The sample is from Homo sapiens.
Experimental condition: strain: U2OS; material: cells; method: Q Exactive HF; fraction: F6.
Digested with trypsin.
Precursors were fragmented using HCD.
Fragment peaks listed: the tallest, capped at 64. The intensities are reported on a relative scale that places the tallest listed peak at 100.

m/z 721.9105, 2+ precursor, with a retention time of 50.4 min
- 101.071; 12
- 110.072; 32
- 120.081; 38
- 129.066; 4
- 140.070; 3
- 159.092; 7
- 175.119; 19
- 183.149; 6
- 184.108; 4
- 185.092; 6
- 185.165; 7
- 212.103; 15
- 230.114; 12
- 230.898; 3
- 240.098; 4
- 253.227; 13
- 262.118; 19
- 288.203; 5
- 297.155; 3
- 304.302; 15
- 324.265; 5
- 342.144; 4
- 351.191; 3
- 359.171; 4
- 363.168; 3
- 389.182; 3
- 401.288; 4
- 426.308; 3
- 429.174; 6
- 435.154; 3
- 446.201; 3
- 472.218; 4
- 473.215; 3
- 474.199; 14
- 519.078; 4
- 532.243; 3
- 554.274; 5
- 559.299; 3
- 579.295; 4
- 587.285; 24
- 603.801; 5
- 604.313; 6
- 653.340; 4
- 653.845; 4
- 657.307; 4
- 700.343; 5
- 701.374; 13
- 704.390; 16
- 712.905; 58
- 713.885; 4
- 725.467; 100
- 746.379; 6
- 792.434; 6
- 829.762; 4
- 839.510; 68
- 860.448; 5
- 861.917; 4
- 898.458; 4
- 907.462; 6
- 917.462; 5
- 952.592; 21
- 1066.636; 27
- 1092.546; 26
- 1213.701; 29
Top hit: QTFNLNPNLILR [0.99]
Modified residues: none; Elemental formula: C65H107N19O18; Calculated monoisotopic mass: 1441.8041 Da; Precursor mass error: +1.6 ppm; Intensity explained: 64%; Backbone bonds with an ion: 8 of 11; From protein: Zinc finger protein 621 (ZNF621, Q6ZSS3); Location: 134-145; Species: Homo sapiens; Stretches of unproven order: Q1-T2, P7-L9
Peak labels:
725.467  y6
839.510  y7
712.905  parent-H2O++
120.081  Imm-F
1213.701  y10
1066.636  y9
587.285  b5-NH3
952.592  y8
175.119  y1
262.118  internal FN
212.103  b2-H2O
474.199  b4-NH3
230.114  b2
101.071  a1
604.313  b5
288.203  y2
700.343  b6-H2O
359.171  b3-H2O
401.288  y3
473.215  b4-H2O
363.168  internal TFN